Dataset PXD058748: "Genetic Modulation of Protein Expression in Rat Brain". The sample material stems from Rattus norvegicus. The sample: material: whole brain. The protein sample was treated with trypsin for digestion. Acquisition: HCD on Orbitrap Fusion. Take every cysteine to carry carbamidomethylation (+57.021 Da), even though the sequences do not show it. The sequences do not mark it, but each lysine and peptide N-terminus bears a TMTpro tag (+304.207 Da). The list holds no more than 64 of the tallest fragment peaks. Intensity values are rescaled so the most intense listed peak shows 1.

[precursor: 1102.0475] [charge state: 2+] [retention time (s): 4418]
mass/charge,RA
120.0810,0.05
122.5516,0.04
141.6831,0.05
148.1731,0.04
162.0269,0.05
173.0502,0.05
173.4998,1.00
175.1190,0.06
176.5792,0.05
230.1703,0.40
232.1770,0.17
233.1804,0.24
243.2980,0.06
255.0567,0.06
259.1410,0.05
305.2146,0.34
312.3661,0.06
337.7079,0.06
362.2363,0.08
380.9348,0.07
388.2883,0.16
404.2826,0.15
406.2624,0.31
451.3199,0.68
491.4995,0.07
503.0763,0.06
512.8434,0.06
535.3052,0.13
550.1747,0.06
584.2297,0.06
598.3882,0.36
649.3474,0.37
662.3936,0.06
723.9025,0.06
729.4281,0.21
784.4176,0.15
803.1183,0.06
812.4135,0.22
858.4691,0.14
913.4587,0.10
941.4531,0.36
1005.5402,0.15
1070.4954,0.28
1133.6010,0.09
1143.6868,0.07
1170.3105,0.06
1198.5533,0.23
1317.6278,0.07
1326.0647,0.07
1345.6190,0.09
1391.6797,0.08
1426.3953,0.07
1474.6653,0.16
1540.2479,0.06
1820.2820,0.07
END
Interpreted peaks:
451.3199	y1 +K
598.3882	y2 +F
729.4281	y3 +M
858.4691	y4 +E
1005.5402	y5 +F
1133.6010	y6 +Q
1391.6797	y8 +EE
406.2624	b1 +T
535.3052	b2 +E
649.3474	b3 +N
812.4135	b4 +Y
941.4531	b5 +E
1070.4954	b6 +E
1198.5533	b7 +Q
1345.6190	b8 +F
1474.6653	b9 +E
784.4176	a4
913.4587	a5
1317.6278	a8
120.0810	imm(F)
305.2146	cleaved tag
Rank 1: TENYEEQFEMFK
ID confidence: very strong, 99%
Modified residues: only the fixed ones; Monoisotopic mass: 2202.0800 Da; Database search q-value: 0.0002; Source protein: Complement component C9 (C9, Q62930); Observed mass: 2202.080 Da